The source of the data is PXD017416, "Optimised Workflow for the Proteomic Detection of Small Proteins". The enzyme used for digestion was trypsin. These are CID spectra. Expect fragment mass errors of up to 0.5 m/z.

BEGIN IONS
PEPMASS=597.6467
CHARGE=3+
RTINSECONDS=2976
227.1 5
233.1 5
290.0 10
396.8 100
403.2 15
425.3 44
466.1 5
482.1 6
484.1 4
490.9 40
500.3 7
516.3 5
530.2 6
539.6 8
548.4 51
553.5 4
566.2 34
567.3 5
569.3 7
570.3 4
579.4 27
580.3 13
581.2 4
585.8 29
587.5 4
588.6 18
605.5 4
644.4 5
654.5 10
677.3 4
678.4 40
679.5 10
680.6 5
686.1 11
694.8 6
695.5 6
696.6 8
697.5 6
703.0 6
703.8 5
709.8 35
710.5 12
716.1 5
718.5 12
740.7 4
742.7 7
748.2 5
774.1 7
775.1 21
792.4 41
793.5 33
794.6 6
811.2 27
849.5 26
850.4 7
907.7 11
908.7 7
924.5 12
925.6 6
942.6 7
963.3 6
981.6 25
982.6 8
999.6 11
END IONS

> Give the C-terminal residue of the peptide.
R (arginine).

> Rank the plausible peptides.
* ELLKLVDMGPEYLDR, probability 99%

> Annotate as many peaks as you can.
y2+	290.0
y6++	396.8
y3+	403.2
y7++	425.3
y8++	490.9
b9++	500.3
y9++	548.4
y4+	566.2
y4+ isotope	567.3
b5-H2O+	579.4
y11++	654.5
b6-H2O+	678.4
b12-H2O++	686.1
b12++	694.8
b6+	696.6
y12++	718.5
y13++	775.1
y6+	792.4
y7+	849.5
y7+ isotope	850.4
b8-H2O+	924.5
b8-H2O+ isotope	925.6
b8+	942.6
b9-H2O+	981.6
b9+	999.6

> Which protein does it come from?
Glycine betaine/carnitine/choline transport ATP-binding protein OpuCA (opuCA, O34992), residues 117 to 131.

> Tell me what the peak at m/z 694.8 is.
m/z 694.8, ion b12++, the first 12 residues (ELLKLVDMGPEY), charge 2+.

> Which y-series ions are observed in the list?
y2, y3, y4, y6, y7, y8, y9, y11, y12 and y13.

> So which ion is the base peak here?
m/z 396.8 is due to y6++, that is, the last 6 residues (PEYLDR), charge 2+.